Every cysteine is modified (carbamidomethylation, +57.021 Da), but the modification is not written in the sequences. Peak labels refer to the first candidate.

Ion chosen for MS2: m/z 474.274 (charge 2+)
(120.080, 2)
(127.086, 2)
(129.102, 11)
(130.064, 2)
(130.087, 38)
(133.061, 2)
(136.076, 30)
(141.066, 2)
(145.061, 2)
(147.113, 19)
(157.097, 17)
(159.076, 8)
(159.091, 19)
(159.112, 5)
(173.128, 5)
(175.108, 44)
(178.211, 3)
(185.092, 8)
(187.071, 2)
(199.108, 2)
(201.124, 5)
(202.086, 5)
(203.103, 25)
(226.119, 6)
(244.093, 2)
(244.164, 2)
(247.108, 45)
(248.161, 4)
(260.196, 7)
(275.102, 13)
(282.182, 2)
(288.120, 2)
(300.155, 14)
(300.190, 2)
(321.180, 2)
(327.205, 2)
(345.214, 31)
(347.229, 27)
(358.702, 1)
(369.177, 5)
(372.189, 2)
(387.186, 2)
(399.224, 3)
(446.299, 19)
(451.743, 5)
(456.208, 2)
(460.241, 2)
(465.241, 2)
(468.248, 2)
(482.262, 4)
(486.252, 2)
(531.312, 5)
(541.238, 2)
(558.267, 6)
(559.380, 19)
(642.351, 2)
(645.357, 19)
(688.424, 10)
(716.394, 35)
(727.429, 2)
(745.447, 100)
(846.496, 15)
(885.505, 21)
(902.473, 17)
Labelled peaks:
mz,ion
129.102,y1-H2O+
130.087,y1-NH3+
141.066,int. TG-H2O
147.113,y1+
159.076,int. TG
173.128,int. SI-CO
175.108,a2+
185.092,b2-H2O+
187.071,int. GE
201.124,int. SI
203.103,b2+
260.196,y2+
282.182,int. IVS-H2O
288.120,int. TGE
300.155,int. GEI
300.190,int. IVS
347.229,y3+
399.224,int. GEIV
446.299,y4+
559.380,y5+
688.424,y6+
727.429,y7-H2O+
745.447,y7+
846.496,y8+
Sequence: TTGEIVSIK - 99%
Calculated monoisotopic mass: 946.5335 Da; Matched intensity: 54%; Bond coverage: 8 of 8; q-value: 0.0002; Protein match: 60S ribosomal protein L18a (LOC113498267, A0A7E5W0B5); Species: Trichoplusia ni; Measured neutral mass: 946.533 Da; Residues the ladder does not order: none

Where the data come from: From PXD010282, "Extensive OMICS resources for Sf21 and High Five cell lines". Organisms in this study: Spodoptera frugiperda and Trichoplusia ni. Conditions of this sample: strain: High Five; material: cells; extract: tryptic peptides, high pH reversed-phase prefractionated; method: MaxQuant Andromeda peak list, HCD FTMS. Digestion of the proteins employed trypsin. Processing: isotope clusters collapsed and converted to charge 1; other peaks left as measured.